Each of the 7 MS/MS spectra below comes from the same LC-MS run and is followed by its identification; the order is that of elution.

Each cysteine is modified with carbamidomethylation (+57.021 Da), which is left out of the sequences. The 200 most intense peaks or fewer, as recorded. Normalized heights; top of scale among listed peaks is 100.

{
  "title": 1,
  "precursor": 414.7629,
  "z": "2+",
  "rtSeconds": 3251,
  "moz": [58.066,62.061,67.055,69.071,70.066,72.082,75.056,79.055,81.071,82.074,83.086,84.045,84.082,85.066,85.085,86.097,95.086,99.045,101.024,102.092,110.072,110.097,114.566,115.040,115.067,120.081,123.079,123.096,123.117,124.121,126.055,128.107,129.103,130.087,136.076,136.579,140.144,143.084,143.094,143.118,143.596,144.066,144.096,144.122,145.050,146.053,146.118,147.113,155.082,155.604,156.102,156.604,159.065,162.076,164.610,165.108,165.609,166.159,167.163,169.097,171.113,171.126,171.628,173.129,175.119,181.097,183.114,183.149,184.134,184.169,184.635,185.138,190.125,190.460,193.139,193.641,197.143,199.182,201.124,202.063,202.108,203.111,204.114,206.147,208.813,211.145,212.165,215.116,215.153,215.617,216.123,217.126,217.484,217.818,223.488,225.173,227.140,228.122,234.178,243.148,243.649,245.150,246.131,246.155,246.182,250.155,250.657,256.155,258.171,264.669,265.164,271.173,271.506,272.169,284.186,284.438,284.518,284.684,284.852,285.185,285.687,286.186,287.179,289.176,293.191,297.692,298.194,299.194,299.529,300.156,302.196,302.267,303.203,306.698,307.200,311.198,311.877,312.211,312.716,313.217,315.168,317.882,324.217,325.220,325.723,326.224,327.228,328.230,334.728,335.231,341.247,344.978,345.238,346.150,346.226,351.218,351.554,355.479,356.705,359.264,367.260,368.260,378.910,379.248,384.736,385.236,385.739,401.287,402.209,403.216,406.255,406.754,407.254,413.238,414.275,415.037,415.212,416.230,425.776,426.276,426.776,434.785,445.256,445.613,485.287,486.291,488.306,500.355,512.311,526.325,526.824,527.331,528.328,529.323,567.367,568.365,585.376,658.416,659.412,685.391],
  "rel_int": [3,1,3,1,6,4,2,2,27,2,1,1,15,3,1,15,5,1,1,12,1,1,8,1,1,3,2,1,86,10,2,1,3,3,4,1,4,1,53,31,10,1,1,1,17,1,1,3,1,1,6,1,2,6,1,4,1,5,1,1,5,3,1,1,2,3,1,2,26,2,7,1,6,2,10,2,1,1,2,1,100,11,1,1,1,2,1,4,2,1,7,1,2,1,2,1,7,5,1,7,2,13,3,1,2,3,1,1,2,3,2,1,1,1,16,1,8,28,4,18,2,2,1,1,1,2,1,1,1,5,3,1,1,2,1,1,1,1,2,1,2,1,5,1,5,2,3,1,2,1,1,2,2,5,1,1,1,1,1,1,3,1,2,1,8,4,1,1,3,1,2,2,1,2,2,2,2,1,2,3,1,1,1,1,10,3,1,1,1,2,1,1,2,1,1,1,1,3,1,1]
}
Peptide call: GIGLEIVK
Confidence in the match: probable, 85%
Alternative assignments: another sequence or form [outside chance, 15%]
PTMs: none; Formula: C38H69N9O11
Fragment annotation:
147.11,y1
246.18,y2
359.26,y3
488.31,y4
658.42,y6
171.11,b2
129.10,y1-H2O
130.09,y1-NH3
143.12,a2
406.26,precursor-NH3^2
72.08,V immonium
84.05,E-H2O immonium
84.08,K-NH3 immonium
86.10,L/I immonium
85.09,K-NH3 immonium M+1
406.75,precursor-NH3^2 M+1
407.25,precursor-NH3^2 M+2

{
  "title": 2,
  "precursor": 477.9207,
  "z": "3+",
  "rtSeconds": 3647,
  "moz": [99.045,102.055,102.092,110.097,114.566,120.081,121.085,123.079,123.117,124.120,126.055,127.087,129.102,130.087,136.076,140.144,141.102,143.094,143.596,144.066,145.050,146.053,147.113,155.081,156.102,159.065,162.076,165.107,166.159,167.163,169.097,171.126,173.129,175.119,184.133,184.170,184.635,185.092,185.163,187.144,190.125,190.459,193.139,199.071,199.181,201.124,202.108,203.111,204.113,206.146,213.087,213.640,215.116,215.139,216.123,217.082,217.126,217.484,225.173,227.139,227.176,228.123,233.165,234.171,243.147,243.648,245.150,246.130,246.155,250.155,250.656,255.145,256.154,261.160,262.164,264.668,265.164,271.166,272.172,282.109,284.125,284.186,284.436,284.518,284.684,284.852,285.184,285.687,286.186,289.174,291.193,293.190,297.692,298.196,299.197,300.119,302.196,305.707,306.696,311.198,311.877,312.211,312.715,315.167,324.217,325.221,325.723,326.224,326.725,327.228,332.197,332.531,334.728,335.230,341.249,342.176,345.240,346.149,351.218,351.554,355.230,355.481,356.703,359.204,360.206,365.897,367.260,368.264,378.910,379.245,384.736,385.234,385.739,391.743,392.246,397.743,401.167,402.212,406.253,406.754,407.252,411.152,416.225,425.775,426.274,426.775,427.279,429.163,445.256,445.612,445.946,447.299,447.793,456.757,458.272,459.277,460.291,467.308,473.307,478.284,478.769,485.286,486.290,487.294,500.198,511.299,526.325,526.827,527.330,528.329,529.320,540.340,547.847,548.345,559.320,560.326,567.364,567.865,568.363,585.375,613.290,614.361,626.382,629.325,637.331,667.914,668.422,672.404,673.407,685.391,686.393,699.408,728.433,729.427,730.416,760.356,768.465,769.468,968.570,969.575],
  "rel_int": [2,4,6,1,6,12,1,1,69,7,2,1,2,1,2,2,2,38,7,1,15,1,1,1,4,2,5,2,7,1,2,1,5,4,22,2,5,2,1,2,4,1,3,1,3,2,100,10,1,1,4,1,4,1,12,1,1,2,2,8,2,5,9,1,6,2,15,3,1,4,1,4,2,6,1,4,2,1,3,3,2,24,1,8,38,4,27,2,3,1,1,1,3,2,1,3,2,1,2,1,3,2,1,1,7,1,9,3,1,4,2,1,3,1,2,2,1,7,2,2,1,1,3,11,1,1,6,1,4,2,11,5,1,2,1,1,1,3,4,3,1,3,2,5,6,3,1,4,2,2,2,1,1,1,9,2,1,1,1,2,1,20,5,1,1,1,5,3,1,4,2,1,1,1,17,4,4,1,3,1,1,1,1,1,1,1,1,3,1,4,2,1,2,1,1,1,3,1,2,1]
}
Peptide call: FLAPDSEITVSPR
Confidence in the match: probable, 90%
Alternative assignments: -
PTMs: none; Formula: C64H102N16O21; Protein: Photosystem I reaction center subunit III (psaF, D1J7A8)
Fragment annotation:
175.12,y1
272.17,y2
359.20,y3
458.27,y4
559.32,y5
672.40,y6
261.16,b2
332.20,b3
760.36,b7
255.15,y2-NH3
342.18,y3-NH3
243.15,b2-H2O
233.17,a2
102.06,E immonium
120.08,F immonium
121.09,F immonium M+1
234.17,a2 M+1
262.16,b2 M+1
360.21,y3 M+1
459.28,y4 M+1
560.33,y5 M+1
673.41,y6 M+1

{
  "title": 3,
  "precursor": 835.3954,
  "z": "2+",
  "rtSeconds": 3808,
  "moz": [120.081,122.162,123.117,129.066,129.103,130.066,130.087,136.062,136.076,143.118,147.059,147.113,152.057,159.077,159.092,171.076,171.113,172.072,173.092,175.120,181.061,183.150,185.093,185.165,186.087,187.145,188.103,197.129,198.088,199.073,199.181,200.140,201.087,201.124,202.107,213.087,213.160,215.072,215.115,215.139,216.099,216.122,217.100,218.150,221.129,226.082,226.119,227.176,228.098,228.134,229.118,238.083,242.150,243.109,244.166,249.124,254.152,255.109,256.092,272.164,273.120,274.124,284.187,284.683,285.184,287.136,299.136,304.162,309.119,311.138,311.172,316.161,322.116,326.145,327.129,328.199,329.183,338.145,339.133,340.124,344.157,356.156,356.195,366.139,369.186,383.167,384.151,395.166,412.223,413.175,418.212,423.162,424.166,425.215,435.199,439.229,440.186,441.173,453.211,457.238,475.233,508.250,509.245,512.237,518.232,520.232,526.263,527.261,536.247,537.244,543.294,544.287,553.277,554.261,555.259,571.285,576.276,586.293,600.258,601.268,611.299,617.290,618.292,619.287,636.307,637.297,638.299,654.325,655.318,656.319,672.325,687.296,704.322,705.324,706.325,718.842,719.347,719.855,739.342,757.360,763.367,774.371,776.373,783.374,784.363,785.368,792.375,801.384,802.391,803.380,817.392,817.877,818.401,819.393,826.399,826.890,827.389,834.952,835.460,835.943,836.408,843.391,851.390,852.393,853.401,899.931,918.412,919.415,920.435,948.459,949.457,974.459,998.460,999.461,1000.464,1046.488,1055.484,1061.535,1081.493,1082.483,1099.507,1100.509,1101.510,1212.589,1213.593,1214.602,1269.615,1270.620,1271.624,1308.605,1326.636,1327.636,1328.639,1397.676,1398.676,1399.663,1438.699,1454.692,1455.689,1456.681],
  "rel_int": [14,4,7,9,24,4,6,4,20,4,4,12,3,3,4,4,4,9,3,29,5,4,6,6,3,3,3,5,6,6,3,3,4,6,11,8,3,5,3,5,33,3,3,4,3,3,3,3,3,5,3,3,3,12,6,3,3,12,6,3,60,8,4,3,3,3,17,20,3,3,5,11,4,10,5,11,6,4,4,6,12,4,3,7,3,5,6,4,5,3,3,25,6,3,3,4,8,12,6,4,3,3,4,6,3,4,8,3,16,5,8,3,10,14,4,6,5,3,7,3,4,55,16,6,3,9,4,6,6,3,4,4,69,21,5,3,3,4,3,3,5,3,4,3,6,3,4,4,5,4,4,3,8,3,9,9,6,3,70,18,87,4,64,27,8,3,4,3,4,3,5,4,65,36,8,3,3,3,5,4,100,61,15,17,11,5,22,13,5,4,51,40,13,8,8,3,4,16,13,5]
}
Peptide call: TNGAGGLTFFSPSEER
Confidence in the match: secure, 98%
Alternative assignments: -
PTMs: none; Formula: C72H108N20O26; Protein: FtsH protease (FTSH, D8LBE1)
Fragment annotation:
175.12,y1
304.16,y2
520.23,y4
617.29,y5
704.32,y6
851.39,y7
998.46,y8
1099.51,y9
1212.59,y10
1269.62,y11
1326.64,y12
1397.68,y13
1454.69,y14
216.10,b2
273.12,b3
344.16,b4
571.29,b7
819.39,b9
287.14,y2-NH3
600.26,y5-NH3
687.30,y6-NH3
1081.49,y9-H2O
718.84,y14-H2O^2
198.09,b2-H2O
199.07,b2-NH3
255.11,b3-H2O
256.09,b3-NH3
326.15,b4-H2O
327.13,b4-NH3
383.17,b5-H2O
384.15,b5-NH3
440.19,b6-H2O
441.17,b6-NH3
553.28,b7-H2O
554.26,b7-NH3
654.33,b8-H2O
801.38,b9-H2O
948.46,b10-H2O
188.10,a2
316.16,a4
543.29,a7
826.89,precursor-NH3^2
129.07,internal GA
143.12,internal GL-CO
171.11,internal GL
172.07,internal NG
185.09,internal SP
186.09,internal GAG
187.15,internal LT-CO
197.13,internal LT-H2O
215.14,internal LT
221.13,internal TF-CO
228.13,internal GGL
243.11,internal NGA
249.12,internal TF
329.18,internal GGLT
120.08,F immonium
217.10,b2 M+1
274.12,b3 M+1
555.26,b7-NH3 M+1
618.29,y5 M+1
705.32,y6 M+1
706.33,y6 M+2
719.35,y14-H2O^2 M+1
719.86,y14-H2O^2 M+2
827.39,precursor-NH3^2 M+1
852.39,y7 M+1
853.40,y7 M+2
999.46,y8 M+1
1000.46,y8 M+2
1100.51,y9 M+1
1101.51,y9 M+2
1213.59,y10 M+1
1214.60,y10 M+2
1270.62,y11 M+1
1271.62,y11 M+2
1327.64,y12 M+1
1328.64,y12 M+2
1398.68,y13 M+1
1455.69,y14 M+1
1456.68,y14 M+2

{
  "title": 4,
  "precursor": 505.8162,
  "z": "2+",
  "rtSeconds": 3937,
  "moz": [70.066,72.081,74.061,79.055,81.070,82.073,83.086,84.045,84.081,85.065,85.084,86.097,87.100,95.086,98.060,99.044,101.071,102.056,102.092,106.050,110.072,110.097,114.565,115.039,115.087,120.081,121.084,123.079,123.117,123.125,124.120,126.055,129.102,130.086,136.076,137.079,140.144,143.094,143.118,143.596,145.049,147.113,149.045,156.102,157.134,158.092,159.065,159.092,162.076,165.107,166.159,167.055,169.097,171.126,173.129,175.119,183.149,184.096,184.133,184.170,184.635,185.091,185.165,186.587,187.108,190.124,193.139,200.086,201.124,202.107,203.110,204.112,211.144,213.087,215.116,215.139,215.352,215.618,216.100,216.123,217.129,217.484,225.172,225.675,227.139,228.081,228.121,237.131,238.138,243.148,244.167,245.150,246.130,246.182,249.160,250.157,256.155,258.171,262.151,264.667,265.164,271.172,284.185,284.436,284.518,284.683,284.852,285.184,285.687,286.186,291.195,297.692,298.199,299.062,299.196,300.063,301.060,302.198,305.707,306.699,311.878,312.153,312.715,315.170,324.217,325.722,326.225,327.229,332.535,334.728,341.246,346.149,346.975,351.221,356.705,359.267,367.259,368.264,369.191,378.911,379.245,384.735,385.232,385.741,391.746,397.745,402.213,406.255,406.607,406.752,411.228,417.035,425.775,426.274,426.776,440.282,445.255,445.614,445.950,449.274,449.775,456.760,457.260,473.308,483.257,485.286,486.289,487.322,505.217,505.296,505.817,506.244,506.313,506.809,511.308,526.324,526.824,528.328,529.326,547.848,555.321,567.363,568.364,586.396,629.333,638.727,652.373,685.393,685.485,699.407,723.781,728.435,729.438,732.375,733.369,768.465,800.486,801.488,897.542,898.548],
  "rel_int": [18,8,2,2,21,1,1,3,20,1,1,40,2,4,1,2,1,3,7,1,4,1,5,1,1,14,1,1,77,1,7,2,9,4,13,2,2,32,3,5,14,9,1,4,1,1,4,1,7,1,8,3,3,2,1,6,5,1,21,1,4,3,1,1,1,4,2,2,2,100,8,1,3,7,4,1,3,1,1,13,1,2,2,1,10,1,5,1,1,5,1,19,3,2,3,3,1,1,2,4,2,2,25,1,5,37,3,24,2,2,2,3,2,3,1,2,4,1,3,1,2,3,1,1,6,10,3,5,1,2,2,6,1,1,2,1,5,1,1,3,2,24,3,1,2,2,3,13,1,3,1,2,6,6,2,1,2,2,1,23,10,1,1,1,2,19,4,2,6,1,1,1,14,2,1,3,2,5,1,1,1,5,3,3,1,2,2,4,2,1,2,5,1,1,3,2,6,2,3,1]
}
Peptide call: LPDVVQLVK
Confidence in the match: probable, 90%
Alternative assignments: -
PTMs: none; Formula: C47H83N11O13; Protein: subtilisin (Esi_0226_0040, D7FS20)
Fragment annotation:
147.11,y1
246.18,y2
359.27,y3
487.32,y4
244.17,y4^2
586.40,y5
800.49,y7
897.54,y8
449.27,y8^2
211.14,b2
652.37,b6
129.10,y1-H2O
130.09,y1-NH3
391.75,y7-H2O^2
183.15,a2
505.82,precursor^2
70.07,P immonium
72.08,V immonium
84.05,Q-NH3 immonium
84.08,K-NH3 immonium
86.10,L/I immonium
101.07,Q immonium
85.08,K-NH3 immonium M+1
87.10,L/I immonium M+1
449.78,y8^2 M+1
801.49,y7 M+1
898.55,y8 M+1

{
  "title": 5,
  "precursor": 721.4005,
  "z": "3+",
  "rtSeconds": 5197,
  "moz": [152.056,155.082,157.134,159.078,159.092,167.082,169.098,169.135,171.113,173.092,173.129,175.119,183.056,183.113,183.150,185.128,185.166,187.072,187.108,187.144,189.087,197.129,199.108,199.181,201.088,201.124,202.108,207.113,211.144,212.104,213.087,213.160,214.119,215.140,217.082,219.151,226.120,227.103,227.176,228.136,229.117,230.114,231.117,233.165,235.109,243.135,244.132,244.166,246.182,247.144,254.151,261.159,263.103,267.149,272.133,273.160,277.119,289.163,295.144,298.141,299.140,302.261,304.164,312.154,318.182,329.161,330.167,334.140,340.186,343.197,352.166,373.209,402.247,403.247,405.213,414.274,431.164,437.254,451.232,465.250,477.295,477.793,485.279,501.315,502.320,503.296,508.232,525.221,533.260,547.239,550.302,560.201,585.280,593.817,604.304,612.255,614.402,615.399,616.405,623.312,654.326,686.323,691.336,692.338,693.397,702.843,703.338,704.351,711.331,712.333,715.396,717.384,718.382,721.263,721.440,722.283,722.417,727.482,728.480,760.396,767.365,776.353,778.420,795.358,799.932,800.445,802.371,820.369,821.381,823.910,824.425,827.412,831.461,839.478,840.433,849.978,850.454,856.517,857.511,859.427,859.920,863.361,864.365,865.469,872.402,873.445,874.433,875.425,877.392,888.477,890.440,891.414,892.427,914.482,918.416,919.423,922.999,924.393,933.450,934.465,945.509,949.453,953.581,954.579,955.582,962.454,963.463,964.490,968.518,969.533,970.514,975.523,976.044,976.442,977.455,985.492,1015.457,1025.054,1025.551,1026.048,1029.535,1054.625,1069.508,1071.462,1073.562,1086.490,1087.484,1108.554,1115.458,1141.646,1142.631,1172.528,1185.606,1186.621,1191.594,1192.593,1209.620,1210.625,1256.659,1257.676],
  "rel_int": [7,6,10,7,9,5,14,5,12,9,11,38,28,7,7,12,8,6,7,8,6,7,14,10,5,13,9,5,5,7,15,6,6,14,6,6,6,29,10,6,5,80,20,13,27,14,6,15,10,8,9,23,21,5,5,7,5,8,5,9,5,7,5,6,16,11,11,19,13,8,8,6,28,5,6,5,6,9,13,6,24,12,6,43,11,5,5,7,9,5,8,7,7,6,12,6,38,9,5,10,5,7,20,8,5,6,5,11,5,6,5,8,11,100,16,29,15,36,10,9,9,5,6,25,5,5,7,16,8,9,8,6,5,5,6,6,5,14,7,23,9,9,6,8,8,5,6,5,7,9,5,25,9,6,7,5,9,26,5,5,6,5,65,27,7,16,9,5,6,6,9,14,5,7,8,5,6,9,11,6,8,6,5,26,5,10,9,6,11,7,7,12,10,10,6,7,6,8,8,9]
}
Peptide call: IGFFVVDKDSTPELLVLNR
Confidence in the match: secure, 99%
Alternative assignments: -
PTMs: none; Formula: C100H160N24O29; Protein: glutamine--tRNA ligase (GLNRS, D7FJX2)
Fragment annotation:
175.12,y1
289.16,y2
402.25,y3
501.32,y4
614.40,y5
727.48,y6
856.52,y7
953.58,y8
477.30,y8^2
1054.63,y9
1141.65,y10
799.93,y14^2
923.00,y16^2
1025.05,y18^2
171.11,b2
318.18,b3
465.25,b4
778.42,b7
1108.55,b10
1209.62,b11
272.13,y2-NH3
760.40,b7-H2O
1191.59,b11-H2O
1192.59,b11-NH3
437.25,a4
715.40,precursor-H2O^3
340.19,internal PEL
343.20,internal VDK
352.17,internal GFF
451.23,internal GFFV
403.25,y3 M+1
477.79,y8^2 M+1
502.32,y4 M+1
728.48,y6 M+1
954.58,y8 M+1
955.58,y8 M+2
1025.55,y18^2 M+1
1026.05,y18^2 M+2
1210.63,b11 M+1

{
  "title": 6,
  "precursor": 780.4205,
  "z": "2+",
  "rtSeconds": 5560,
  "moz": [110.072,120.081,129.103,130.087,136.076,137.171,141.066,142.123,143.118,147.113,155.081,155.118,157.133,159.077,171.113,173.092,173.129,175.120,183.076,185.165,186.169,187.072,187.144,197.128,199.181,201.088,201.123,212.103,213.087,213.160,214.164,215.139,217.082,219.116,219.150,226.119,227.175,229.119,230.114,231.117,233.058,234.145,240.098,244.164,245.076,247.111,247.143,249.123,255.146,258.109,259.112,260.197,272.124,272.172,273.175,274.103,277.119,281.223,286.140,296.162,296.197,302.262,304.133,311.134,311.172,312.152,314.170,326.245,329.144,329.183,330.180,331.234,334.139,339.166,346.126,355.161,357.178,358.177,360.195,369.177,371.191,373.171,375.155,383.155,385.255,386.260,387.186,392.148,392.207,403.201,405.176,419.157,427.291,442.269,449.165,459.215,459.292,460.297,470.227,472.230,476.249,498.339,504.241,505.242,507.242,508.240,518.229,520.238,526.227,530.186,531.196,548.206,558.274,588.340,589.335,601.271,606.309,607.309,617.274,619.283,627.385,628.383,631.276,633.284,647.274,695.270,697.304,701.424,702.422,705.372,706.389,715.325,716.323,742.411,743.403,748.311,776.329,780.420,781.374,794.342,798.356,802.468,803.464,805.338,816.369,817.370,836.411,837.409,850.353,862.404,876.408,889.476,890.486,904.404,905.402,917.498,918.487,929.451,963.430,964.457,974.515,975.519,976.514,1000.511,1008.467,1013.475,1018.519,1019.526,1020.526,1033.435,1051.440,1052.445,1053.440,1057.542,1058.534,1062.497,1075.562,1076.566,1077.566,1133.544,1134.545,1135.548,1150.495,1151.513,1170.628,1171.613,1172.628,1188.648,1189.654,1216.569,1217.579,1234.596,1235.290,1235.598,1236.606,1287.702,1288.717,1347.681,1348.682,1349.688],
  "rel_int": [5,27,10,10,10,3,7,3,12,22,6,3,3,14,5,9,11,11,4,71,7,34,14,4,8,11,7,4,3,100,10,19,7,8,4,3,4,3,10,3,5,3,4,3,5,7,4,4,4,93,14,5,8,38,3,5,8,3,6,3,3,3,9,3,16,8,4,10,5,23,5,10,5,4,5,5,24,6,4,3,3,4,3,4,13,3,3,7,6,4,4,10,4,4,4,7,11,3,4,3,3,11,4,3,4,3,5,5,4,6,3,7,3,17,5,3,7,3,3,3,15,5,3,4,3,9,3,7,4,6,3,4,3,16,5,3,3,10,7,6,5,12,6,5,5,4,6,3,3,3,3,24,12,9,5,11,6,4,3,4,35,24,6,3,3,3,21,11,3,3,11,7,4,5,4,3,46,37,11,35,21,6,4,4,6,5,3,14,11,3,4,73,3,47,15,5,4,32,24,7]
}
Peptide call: VLITDEFDELLPR
Confidence in the match: secure, 99%
Alternative assignments: -
PTMs: none; Formula: C71H114N16O23; Protein: Heat shock protein 90 (Hsp, D8LHY7)
Fragment annotation:
175.12,y1
272.17,y2
385.26,y3
498.34,y4
627.39,y5
742.41,y6
889.48,y7
1018.52,y8
1133.54,y9
1234.60,y10
1347.68,y11
213.16,b2
326.25,b3
427.29,b4
1062.50,b9
255.15,y2-NH3
1000.51,y8-H2O
558.27,y9-H2O^2
1216.57,y10-H2O
1217.58,y10-NH3
185.17,a2
780.42,precursor^2
346.13,internal TDE
392.15,internal DEF
120.08,F immonium
186.17,a2 M+1
214.16,b2 M+1
273.18,y2 M+1
386.26,y3 M+1
628.38,y5 M+1
890.49,y7 M+1
1019.53,y8 M+1
1020.53,y8 M+2
1134.55,y9 M+1
1135.55,y9 M+2
1235.60,y10 M+1
1236.61,y10 M+2
1348.68,y11 M+1
1349.69,y11 M+2

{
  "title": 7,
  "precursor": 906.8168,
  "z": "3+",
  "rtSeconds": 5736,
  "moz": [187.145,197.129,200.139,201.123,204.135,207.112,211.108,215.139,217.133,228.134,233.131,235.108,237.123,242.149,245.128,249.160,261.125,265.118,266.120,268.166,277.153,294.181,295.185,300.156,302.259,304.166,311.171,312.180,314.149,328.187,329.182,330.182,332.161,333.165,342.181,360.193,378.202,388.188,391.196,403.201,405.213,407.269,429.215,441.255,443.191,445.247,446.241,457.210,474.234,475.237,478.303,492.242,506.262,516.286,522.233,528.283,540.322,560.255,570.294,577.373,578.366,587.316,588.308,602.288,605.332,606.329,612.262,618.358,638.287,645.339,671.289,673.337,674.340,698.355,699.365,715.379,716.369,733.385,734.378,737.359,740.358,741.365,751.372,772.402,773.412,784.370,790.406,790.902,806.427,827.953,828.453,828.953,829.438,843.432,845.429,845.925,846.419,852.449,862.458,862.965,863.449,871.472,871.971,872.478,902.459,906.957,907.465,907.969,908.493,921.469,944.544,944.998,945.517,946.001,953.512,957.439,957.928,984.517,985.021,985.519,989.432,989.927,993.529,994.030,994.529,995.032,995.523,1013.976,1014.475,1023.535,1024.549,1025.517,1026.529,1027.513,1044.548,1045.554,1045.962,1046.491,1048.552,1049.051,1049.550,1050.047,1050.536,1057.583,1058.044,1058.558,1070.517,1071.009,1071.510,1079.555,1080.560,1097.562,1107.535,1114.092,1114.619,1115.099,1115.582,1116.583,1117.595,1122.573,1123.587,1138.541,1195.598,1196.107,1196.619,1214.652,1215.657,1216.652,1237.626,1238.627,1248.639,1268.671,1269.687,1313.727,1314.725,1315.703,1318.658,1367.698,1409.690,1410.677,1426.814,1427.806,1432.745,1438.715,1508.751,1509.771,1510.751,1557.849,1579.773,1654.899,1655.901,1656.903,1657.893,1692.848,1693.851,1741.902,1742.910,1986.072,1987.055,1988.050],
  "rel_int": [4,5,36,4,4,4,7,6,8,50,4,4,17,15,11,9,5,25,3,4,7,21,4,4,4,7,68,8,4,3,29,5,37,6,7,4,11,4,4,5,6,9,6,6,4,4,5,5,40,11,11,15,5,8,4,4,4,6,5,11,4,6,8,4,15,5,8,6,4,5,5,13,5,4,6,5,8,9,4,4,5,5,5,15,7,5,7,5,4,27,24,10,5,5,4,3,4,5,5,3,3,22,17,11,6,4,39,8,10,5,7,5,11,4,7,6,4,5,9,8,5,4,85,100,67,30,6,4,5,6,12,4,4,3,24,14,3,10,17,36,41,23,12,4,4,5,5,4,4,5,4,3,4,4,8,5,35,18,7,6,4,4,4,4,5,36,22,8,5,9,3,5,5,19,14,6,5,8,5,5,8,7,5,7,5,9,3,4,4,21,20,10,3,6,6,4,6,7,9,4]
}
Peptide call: NLTYLQPFSPMLVVAHTNDVALFK
Confidence in the match: secure, 99%
Alternative assignments: -
PTMs: none; Formula: C127H196N30O34S; Protein: Spondin domain-containing protein (Esi_0057_0084, D7G4K4)
Fragment annotation:
294.18,y2
407.27,y3
204.14,y3^2
478.30,y4
577.37,y5
806.43,y7
1044.55,y9
1115.58,y10
1214.65,y11
1313.73,y12
1426.81,y13
1557.85,y14
1654.90,y15
827.95,y15^2
1741.90,y16
871.47,y16^2
945.00,y17^2
1986.07,y18
993.53,y18^2
1114.09,y20^2
228.13,b2
329.18,b3
492.24,b4
605.33,b5
733.39,b6
277.15,y2-NH3
445.25,y8-H2O^2
1027.51,y9-NH3
1097.56,y10-H2O
862.46,y16-H2O^2
984.52,y18-H2O^2
985.02,y18-NH3^2
1048.55,y19-H2O^2
1049.05,y19-NH3^2
1237.63,y22-NH3^2
211.11,b2-NH3
311.17,b3-H2O
474.23,b4-H2O
587.32,b5-H2O
588.31,b5-NH3
715.38,b6-H2O
716.37,b6-NH3
200.14,a2
187.15,internal LT-CO
197.13,internal LT-H2O
207.11,internal FS-CO
215.14,internal LT
217.13,internal PF-CO
235.11,internal FS
237.12,internal TY-CO
242.15,internal LQ
245.13,internal PF
265.12,internal TY
314.15,internal PFS-H2O
332.16,internal PFS
360.19,internal LTY-H2O
378.20,internal LTY
405.21,internal YLQ
429.22,internal PFSP
441.26,internal PMLV
506.26,internal TYLQ
540.32,internal PMLVV
560.26,internal PFSPM
673.34,internal PFSPML
266.12,internal TY M+1
295.19,y2 M+1
330.18,b3 M+1
333.17,internal PFS M+1
475.24,b4-H2O M+1
674.34,internal PFSPML M+1
828.45,y15^2 M+1
828.95,y15^2 M+2
862.97,y16-H2O^2 M+1
871.97,y16^2 M+1
872.48,y16^2 M+2
985.52,y18-NH3^2 M+1
994.03,y18^2 M+1
994.53,y18^2 M+2
995.03,y18^2 M+3
1045.55,y9 M+1
1049.55,y19-NH3^2 M+1
1050.05,y19-NH3^2 M+2
1116.58,y10 M+1
1117.60,y10 M+2
1215.66,y11 M+1
1216.65,y11 M+2
1314.73,y12 M+1
1427.81,y13 M+1
1655.90,y15 M+1
1656.90,y15 M+2
1657.89,y15 M+3
1742.91,y16 M+1

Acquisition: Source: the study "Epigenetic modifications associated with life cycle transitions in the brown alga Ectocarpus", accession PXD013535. The biological material was derived from Ectocarpus siliculosus. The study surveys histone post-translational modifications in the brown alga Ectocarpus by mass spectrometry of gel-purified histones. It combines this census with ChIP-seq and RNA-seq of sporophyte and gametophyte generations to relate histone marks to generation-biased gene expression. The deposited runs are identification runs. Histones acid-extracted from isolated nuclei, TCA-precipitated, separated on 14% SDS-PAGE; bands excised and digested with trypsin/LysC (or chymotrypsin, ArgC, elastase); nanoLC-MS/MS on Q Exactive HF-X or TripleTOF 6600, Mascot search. Experimental condition: strain: Ec32; material: histones from isolated nuclei; extract: acid-extracted histones, SDS-PAGE gel band, protease digest. Digestion: trypsin. Instrument: Q Exactive HF-X, HCD.